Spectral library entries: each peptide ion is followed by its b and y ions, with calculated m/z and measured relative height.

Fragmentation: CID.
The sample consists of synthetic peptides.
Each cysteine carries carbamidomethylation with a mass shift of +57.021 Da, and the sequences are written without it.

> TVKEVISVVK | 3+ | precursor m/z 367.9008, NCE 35
147.113 ... 2 y1
165.113 ... 1 b3++
173.128 ... 12 y3++
201.123 ... 8 b2
216.644 ... 13 y4++
229.634 ... 1 b4++
246.181 ... 8 y2
273.186 ... 11 y5++
279.168 ... 3 b5++
322.721 ... 3 y6++
329.218 ... 2 b3
335.710 ... 30 b6++
345.250 ... 10 y3
379.226 ... 4 b7++
387.242 ... 1 y7++
428.761 ... 1 b8++
432.282 ... 100 y4
451.289 ... 28 y8++
458.261 ... 3 b4
478.295 ... 1 b9++
500.824 ... 4 y9++
545.366 ... 8 y5
557.329 ... 45 b5
644.434 ... 1 y6
670.413 ... 7 b6
757.445 ... 1 b7
773.477 ... 1 y7
856.514 ... 1 b8

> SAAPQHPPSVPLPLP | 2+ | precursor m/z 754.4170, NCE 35
229.155 ... 1 y2
230.114 ... 1 b3
326.207 ... 8 y3
327.166 ... 1 b4
345.172 ... 1 b7++
437.214 ... 1 b9++
439.292 ... 1 y4
455.225 ... 1 b5
527.308 ... 1 y10++
535.275 ... 1 b11++
536.344 ... 14 y5
591.338 ... 2 y11++
591.817 ... 2 b12++
592.284 ... 5 b6
635.413 ... 1 y6
639.864 ... 24 y12++
640.343 ... 22 b13++
675.382 ... 11 y13++
689.337 ... 5 b7
696.885 ... 100 b14++
710.901 ... 4 y14++
722.445 ... 5 y7
786.389 ... 1 b8
819.497 ... 2 y8
873.421 ... 1 b9
916.550 ... 4 y9
972.490 ... 23 b10
1053.609 ... 1 y10
1069.542 ... 1 b11
1181.668 ... 1 y11
1182.627 ... 20 b12
1278.720 ... 2 y12
1279.679 ... 2 b13
1349.758 ... 1 y13
1392.763 ... 2 b14
1420.795 ... 1 y14

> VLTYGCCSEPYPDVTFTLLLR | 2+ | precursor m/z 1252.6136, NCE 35
401.287 ... 2 y3
477.271 ... 1 b4
514.371 ... 2 y4
534.292 ... 1 b5
615.419 ... 4 y5
669.377 ... 1 y11++
694.323 ... 1 b6
762.487 ... 5 y6
782.424 ... 1 y13++
854.354 ... 2 b7
863.535 ... 15 y7
941.386 ... 2 b8
962.603 ... 6 y8
985.971 ... 1 y16++
1014.482 ... 5 y17++
1070.428 ... 16 b9
1077.630 ... 1 y9
1096.014 ... 12 y18++
1146.537 ... 15 y19++
1167.481 ... 2 b10
1174.683 ... 46 y10
1203.079 ... 1 y20++
1330.544 ... 13 b11
1337.746 ... 4 y11
1427.597 ... 1 b12
1434.799 ... 100 y12
1542.624 ... 2 b13
1563.842 ... 7 y13
1641.692 ... 5 b14
1650.874 ... 7 y14
1742.740 ... 2 b15
1810.904 ... 5 y15
1889.808 ... 1 b16
1970.935 ... 2 y16
1990.856 ... 1 b17

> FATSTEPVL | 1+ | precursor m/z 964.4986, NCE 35
320.160 ... 3 b3
328.223 ... 29 y3
407.193 ... 2 b4
457.266 ... 15 y4
508.240 ... 3 b5
558.313 ... 7 y5
637.283 ... 100 b6
645.345 ... 8 y6
734.336 ... 8 b7
746.393 ... 25 y7
817.430 ... 1 y8
833.404 ... 69 b8

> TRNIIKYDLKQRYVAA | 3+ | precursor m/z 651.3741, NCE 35
243.145 ... 1 b4++
258.156 ... 1 b2
260.160 ... 1 y3
290.166 ... 1 y5++
354.195 ... 1 y6++
372.199 ... 1 b3
418.243 ... 2 y7++
423.224 ... 1 y4
445.266 ... 4 b7++
474.785 ... 14 y8++
485.283 ... 4 b4
502.780 ... 16 b8++
532.298 ... 3 y9++
559.322 ... 5 b9++
579.325 ... 7 y5
598.367 ... 100 b5
613.830 ... 8 y10++
623.369 ... 13 b10++
677.878 ... 1 y11++
687.399 ... 3 b11++
707.383 ... 19 y6
726.462 ... 9 b6
734.420 ... 1 y12++
765.449 ... 5 b12++
790.962 ... 1 y13++
835.478 ... 9 y7
846.981 ... 3 b13++
847.983 ... 6 y14++
889.525 ... 2 b7
896.515 ... 11 b14++
932.034 ... 1 b15++
948.562 ... 8 y8
1004.552 ... 14 b8
1063.589 ... 3 y9
1117.636 ... 3 b9
1226.653 ... 1 y10
1245.731 ... 1 b10
1354.748 ... 1 y11

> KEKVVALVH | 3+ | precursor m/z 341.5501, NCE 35
128.076 ... 1 y2++
156.077 ... 60 y1
193.624 ... 1 b3++
220.137 ... 13 y4++
243.158 ... 9 b4++
255.145 ... 15 y2
258.145 ... 2 b2
292.692 ... 31 b5++
319.205 ... 14 y6++
328.211 ... 9 b6++
368.229 ... 25 y3
383.253 ... 9 y7++
384.753 ... 7 b7++
386.240 ... 10 b3
434.287 ... 13 b8++
439.266 ... 100 y4
447.774 ... 21 y8++
485.308 ... 8 b4
538.335 ... 11 y5
584.377 ... 3 b5
637.403 ... 2 y6
655.414 ... 1 b6
768.498 ... 1 b7

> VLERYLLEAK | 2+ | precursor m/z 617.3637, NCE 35
213.160 ... 1 b2
218.150 ... 28 y2
287.184 ... 1 y5++
331.187 ... 1 b5++
342.202 ... 1 b3
347.193 ... 4 y3
368.716 ... 1 y6++
387.729 ... 1 b6++
444.271 ... 1 b7++
446.766 ... 7 y7++
460.277 ... 7 y4
498.303 ... 4 b4
508.792 ... 2 b8++
511.287 ... 2 y8++
544.311 ... 1 b9++
567.830 ... 5 y9++
573.361 ... 3 y5
661.367 ... 2 b5
736.424 ... 3 y6
774.451 ... 16 b6
887.535 ... 35 b7
892.525 ... 3 y7
1016.578 ... 100 b8
1021.568 ... 5 y8
1087.615 ... 33 b9
1134.652 ... 1 y9